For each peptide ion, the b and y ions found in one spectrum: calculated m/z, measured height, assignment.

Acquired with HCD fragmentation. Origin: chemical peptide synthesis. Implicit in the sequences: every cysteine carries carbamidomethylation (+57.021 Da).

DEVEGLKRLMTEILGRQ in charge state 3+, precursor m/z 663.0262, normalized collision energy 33
147.076 3 y(1)
245.077 100 b(2)
344.145 22 b(3)
360.199 11 y(3)
464.248 3 b(8)++
473.188 3 b(4)
473.283 14 y(4)
586.367 11 y(5)
608.845 11 y(10)++
672.893 19 y(11)++
701.356 3 b(12)++
715.410 8 y(6)
729.435 8 y(12)++
757.945 76 y(13)++
816.457 11 y(7)
822.467 78 y(14)++
872.001 32 y(15)++

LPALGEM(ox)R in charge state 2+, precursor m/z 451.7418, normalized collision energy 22
211.144 8 b(2)
282.181 9 b(3)
322.154 3 y(2)
346.673 2 y(6)++
395.200 100 y(7)++
508.218 17 y(4)
581.329 1 b(6)
621.302 11 y(5)
692.340 24 y(6)
789.392 10 y(7)

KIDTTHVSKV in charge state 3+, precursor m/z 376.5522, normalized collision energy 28
118.086 56 y(1)
242.186 7 b(2)
246.181 41 y(2)
285.174 46 y(5)++
333.213 73 y(3)
335.698 20 y(6)++
348.687 32 b(6)++
357.213 10 b(3)
386.222 34 y(7)++
398.222 5 b(7)++
432.282 78 y(4)
441.738 29 b(8)++
443.735 95 y(8)++
458.261 5 b(4)
500.277 100 y(9)++
505.785 20 b(9)++
559.309 20 b(5)
569.341 41 y(5)
670.388 22 y(6)
696.367 24 b(6)
771.436 34 y(7)
795.436 12 b(7)
882.468 20 b(8)
886.463 59 y(8)

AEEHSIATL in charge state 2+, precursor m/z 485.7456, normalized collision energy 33
132.102 100 y(1)
201.087 18 b(2)
233.150 83 y(2)
304.187 2 y(3)
330.130 2 b(3)
334.156 2 b(6)++
420.198 5 b(8)++
450.227 2 y(8)++
467.188 36 b(4)
554.221 86 b(5)
641.362 1 y(6)
667.305 56 b(6)
738.342 73 b(7)
839.389 11 b(8)

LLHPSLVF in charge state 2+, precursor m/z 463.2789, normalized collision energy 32
166.086 100 y(1)
265.155 7 y(2)
274.663 2 b(5)++
364.234 73 b(3)
461.287 2 b(4)
548.319 15 b(5)
661.403 50 b(6)
760.472 22 b(7)

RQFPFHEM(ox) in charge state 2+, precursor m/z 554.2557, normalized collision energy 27
166.053 18 y(1)
265.148 1 b(4)++
285.167 5 b(2)
295.096 21 y(2)
407.211 57 b(6)++
432.155 22 y(3)
432.235 23 b(3)
471.733 100 b(7)++
529.288 3 b(4)
579.223 3 y(4)
676.357 50 b(5)
813.415 51 b(6)
823.344 3 y(6)
942.458 8 b(7)
951.403 2 y(7)

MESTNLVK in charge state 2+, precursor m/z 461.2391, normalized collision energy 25
147.113 6 y(1)
246.181 4 y(2)
261.090 32 b(2)
348.122 2 b(3)
359.265 1 y(3)
473.308 2 y(4)
574.356 7 y(5)
661.388 100 y(6)
676.297 2 b(6)
790.430 58 y(7)

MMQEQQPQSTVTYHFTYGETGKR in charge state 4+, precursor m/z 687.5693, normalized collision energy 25
175.119 2 y(1)
263.088 11 b(2)
391.147 12 b(3)
461.283 2 y(4)
487.237 2 y(12)+++
520.189 11 b(4)
520.260 3 y(13)+++
553.942 1 y(14)+++
582.953 5 y(15)+++
598.296 5 y(10)++
647.347 3 y(6)
648.248 19 b(5)
657.990 100 y(17)+++
679.828 8 y(11)++
700.676 5 y(18)+++
730.352 21 y(12)++
743.363 2 y(19)+++
776.307 33 b(6)
779.886 13 y(13)++
786.377 3 y(20)+++
810.410 2 y(7)
829.063 12 y(21)+++
830.410 23 y(14)++
872.743 6 y(22)+++
873.926 62 y(15)++
911.458 3 y(8)
937.955 8 y(16)++
986.482 59 y(17)++
1001.418 2 b(8)
1050.511 3 y(18)++
1058.526 3 y(9)
1114.540 2 y(19)++
1195.585 2 y(10)

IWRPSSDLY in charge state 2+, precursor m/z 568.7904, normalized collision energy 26
182.081 70 y(1)
295.165 12 y(2)
300.171 6 b(2)
421.711 26 b(7)++
456.272 17 b(3)
478.253 31 b(8)++
640.357 2 b(5)
681.309 11 y(6)
727.389 4 b(6)
837.410 18 y(7)
842.416 100 b(7)
955.500 100 b(8)
1023.489 11 y(8)

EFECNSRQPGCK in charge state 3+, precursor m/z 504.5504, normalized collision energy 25
147.113 9 y(1)
231.112 84 y(4)++
277.118 5 b(2)
364.165 4 y(3)
373.192 7 y(6)++
416.708 29 y(7)++
461.218 42 y(4)
473.730 55 y(8)++
553.745 100 y(9)++
618.266 94 y(10)++
691.801 8 y(11)++

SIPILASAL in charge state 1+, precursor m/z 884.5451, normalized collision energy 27
201.123 5 b(2)
203.139 2 y(2)
290.171 5 y(3)
298.176 16 b(3)
361.208 4 y(4)
411.260 29 b(4)
474.292 19 y(5)
524.344 20 b(5)
595.381 16 b(6)
682.413 8 b(7)
684.429 100 y(7)
753.451 7 b(8)

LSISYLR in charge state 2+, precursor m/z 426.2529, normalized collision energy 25
175.119 6 y(1)
201.123 45 b(2)
288.203 4 y(2)
326.195 10 y(5)++
401.239 1 b(4)
451.266 19 y(3)
538.298 100 y(4)
651.382 91 y(5)
738.414 79 y(6)